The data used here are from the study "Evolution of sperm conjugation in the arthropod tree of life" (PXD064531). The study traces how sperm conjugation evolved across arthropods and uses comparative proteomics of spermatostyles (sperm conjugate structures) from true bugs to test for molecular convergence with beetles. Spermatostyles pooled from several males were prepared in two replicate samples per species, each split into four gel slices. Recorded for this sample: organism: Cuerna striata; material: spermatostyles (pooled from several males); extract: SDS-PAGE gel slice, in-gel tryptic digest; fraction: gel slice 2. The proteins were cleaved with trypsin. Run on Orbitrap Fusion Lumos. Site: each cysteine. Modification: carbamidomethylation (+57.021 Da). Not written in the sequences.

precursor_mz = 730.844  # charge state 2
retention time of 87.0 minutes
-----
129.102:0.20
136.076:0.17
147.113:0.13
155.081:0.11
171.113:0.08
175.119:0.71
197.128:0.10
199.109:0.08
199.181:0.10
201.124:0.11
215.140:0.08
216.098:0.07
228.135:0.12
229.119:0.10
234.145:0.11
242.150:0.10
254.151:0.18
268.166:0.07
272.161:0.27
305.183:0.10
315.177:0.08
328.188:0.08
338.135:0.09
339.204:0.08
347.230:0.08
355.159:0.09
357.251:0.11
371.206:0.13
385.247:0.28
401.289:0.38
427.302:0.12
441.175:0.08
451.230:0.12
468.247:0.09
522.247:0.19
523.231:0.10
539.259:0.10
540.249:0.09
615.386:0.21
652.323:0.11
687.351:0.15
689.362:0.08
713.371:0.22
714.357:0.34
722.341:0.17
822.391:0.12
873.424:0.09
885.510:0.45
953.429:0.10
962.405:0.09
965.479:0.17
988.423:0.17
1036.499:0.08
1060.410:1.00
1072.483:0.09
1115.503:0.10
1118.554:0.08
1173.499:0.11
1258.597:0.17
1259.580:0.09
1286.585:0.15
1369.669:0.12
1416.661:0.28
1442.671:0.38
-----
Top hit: none found
Neutral mass: 1459.673 Da